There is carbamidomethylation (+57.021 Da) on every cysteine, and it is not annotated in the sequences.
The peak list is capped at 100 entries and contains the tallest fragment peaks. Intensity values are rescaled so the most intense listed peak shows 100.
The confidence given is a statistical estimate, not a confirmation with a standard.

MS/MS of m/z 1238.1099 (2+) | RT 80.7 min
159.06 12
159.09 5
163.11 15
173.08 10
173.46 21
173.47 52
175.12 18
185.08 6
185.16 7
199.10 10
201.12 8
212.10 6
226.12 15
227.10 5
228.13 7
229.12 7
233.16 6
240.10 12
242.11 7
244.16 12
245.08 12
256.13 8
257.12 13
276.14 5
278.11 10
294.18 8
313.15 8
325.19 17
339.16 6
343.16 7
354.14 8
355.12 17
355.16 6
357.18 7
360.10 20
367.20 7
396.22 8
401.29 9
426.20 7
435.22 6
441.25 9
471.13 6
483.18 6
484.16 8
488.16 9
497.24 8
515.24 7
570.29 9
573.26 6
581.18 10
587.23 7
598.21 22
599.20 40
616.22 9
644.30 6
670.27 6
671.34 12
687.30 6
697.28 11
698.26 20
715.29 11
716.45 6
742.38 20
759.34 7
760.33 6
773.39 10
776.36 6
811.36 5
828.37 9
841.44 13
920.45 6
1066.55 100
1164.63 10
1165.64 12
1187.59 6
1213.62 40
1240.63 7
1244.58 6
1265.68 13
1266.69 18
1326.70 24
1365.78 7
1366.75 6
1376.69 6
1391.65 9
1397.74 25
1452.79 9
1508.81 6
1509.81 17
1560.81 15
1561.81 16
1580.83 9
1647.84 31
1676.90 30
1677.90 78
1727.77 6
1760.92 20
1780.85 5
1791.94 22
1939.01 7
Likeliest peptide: QQDEDVLSYALFPQVATEFFK
How sure: 99%
Molecular formula: C115H167N25O36; Theoretical neutral mass: 2474.2006 Da; Precursor mass error: +1.9 ppm; Share of listed intensity explained: 49%; Bonds covered: 15 of 20; Observed mass: 2474.205 Da; Stretches of unproven order: D3-D5, P13-Q14, F20-K21
Labelled peaks: 201.12 (internal LS); 226.12 (internal PQ); 228.13 (internal QV); 240.10 (b2-17); 245.08 (internal DE); 257.12 (b2); 294.18 (y2); 325.19 (internal PQV); 354.14 (b3-18); 355.12 (b3-17); 360.10 (internal DED); 396.22 (internal PQVA); 435.22 (internal LSYA); 441.25 (y3); 483.18 (b4-18); 484.16 (b4-17); 488.16 (internal QDED); 570.29 (y4); 598.21 (b5-18); 599.20 (b5-17); 616.22 (b5); 671.34 (y5); 697.28 (b6-18); 698.26 (b6-17); 715.29 (b6); 742.38 (y6); 828.37 (b7); 841.44 (y7); 1066.55 (y9); 1213.62 (y10); 1244.58 (b11-18); 1326.70 (y11); 1391.65 (b12-18); 1397.74 (y12); 1560.81 (y13); 1561.81 (y13 13C); 1647.84 (y14); 1760.92 (y15)

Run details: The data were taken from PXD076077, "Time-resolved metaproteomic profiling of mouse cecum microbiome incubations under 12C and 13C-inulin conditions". Enzyme: trypsin. MS/MS on Orbitrap Fusion, fragmentation by HCD.